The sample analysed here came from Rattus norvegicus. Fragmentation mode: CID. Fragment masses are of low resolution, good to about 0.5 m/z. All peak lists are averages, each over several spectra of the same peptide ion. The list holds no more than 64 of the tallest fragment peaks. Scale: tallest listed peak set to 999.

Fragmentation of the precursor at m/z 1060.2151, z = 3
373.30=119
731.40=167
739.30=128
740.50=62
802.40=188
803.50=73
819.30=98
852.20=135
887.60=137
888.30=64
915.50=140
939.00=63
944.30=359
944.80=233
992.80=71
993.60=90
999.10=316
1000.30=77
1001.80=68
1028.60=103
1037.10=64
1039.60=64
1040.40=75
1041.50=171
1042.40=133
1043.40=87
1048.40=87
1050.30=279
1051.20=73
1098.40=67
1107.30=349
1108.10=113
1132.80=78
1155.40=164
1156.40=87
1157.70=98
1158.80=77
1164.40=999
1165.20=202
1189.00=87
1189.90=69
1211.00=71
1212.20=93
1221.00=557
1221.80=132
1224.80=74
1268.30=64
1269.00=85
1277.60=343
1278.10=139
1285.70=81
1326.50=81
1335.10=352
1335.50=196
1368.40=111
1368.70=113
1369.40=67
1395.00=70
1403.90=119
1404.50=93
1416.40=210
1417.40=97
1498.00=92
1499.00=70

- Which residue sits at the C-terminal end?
  Lysine, K.

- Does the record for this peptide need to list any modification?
  No.

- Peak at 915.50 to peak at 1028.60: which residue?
  Spacing 113.10 -> leucine or isoleucine (L/I), residue mass 113.08.

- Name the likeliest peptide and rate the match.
  ALYYDLINNPDIHSTYKELLASVTAPEK
Confidence in the match: near certain, 99%

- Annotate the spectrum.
  1164.40	y21++
1221.00	y22++
944.30	y17++
1335.10	y24++
1107.30	y20++
1277.60	y23++
999.10	y26+++
1050.30	y19++
944.80	y25+++
1416.40	y25++
802.40	y8
1041.50	y19-NH3++ or y19-H2O++
731.40	y7
915.50	y9
887.60	y16++
739.30	b6
373.30	y3
1403.90	b25++
1368.70	b24++
1028.60	y10
819.30	y15++
1157.70	y11
1498.00	y26++
1189.00	b20++
1285.70	y12
1132.80	b19++
1158.80	y11 isotope
1224.80	b21++
803.50	y8 isotope
1001.80	y18++

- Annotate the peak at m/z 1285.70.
  The peak at m/z 1285.70 comes from y12, that is, the last 12 residues (KELLASVTAPEK), charge 1+.